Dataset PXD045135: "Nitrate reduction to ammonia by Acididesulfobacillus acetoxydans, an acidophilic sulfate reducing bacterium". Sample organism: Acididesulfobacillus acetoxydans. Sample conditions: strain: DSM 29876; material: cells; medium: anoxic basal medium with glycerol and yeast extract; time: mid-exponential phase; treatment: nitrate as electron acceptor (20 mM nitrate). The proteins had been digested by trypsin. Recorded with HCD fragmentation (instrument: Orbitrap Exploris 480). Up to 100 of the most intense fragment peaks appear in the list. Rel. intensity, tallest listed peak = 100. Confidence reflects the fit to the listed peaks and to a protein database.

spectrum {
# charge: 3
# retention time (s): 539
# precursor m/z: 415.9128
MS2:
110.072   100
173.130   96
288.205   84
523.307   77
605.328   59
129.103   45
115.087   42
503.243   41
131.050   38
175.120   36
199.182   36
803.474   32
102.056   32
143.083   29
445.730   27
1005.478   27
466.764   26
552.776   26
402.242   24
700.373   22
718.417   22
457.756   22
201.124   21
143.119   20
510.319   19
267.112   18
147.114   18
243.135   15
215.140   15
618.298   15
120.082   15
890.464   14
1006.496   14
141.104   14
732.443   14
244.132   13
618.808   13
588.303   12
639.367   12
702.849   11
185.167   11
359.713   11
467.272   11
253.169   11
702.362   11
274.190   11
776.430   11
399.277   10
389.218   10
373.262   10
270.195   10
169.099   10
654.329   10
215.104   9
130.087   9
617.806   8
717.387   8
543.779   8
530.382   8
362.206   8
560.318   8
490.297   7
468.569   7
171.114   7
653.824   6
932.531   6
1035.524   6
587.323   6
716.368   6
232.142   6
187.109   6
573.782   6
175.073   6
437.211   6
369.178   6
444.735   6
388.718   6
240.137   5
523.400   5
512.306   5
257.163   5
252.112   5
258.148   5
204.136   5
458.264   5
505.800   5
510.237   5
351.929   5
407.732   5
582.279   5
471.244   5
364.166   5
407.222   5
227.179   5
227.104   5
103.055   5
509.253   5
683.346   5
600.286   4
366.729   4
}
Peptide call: SILEASDKVKR, 98%
PTMs: none
Elemental formula: C53H96N16O18
Monoisotopic mass: 1244.7089 Da
Intensity explained: 24%
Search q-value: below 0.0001
Precursor neutral mass: 1244.717 Da
Residues whose order the peaks leave open: S1-I2, S6-D7, K8-K10
Fragment assignments: {"E immonium": 102.056, "a2": 173.130, "y1": 175.120, "b2": 201.124, "y6(2+)": 366.729, "y7(2+)": 402.242, "y8-18(2+)": 457.756, "y8(2+)": 466.764, "y9(2+)": 523.307, "y4": 530.382, "y6": 732.443, "y7": 803.474, "y8": 932.531}